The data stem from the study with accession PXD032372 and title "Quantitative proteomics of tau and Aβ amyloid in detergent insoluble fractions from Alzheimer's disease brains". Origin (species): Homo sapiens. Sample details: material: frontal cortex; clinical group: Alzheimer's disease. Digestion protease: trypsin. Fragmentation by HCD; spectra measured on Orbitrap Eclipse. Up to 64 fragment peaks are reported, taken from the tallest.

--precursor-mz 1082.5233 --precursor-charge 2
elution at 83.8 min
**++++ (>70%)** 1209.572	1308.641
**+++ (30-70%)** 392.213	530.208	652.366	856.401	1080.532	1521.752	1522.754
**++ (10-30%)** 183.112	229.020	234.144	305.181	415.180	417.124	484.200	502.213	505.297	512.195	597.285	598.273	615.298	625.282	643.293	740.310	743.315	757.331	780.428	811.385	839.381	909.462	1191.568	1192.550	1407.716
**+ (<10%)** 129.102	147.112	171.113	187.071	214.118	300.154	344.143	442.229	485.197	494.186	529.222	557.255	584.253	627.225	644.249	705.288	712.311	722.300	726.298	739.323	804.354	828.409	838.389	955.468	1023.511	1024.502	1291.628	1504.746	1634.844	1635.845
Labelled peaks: 147.112 [y1 +K], 234.144 [y2 +S], 305.181 [y3 +A], 392.213 [y4 +S], 505.297 [y5 +I], 652.366 [y6 +F], 780.428 [y7 +Q], 909.462 [y8 +E], 1023.511 [y9 +N], 1080.532 [y10 +G], 1209.572 [y11 +E], 1308.641 [y12 +V], 1407.716 [y13 +V], 1521.752 [y14 +N], 1634.844 [y15 +I], 171.113 [b2 +LG], 300.154 [b3 +E], 415.180 [b4 +D], 530.208 [b5 +N(deam)], 643.293 [b6 +I], 757.331 [b7 +N], 856.401 [b8 +V], 955.468 [b9 +V], 129.102 [y1-H2O], 1191.568 [y11-H2O], 1192.550 [y11-NH3], 1291.628 [y12-NH3], 512.195 [b5-H2O], 625.282 [b6-H2O], 739.323 [b7-H2O], 740.310 [b7-NH3], 838.389 [b8-H2O], 839.381 [b8-NH3], 502.213 [a5], 615.298 [a6], 828.409 [a8], 187.071 [int GE], 214.118 [int NV], 344.143 [int DN(deam)I], 417.124 [int GEDN(deam)], 442.229 [int N(deam)INV], 1522.754 [y14 13C], 1635.845 [y15 13C]
Likeliest peptide: LGEDN(deam)INVVEGNEQFISASK
How sure: confident
Mods: deamidation on N5; Theoretical neutral mass: 2163.0332 Da; Precursor error: -0.5 ppm; Bonds covered: 18 of 19; Species: Bos taurus; Order not shown by the fragments: L1-G2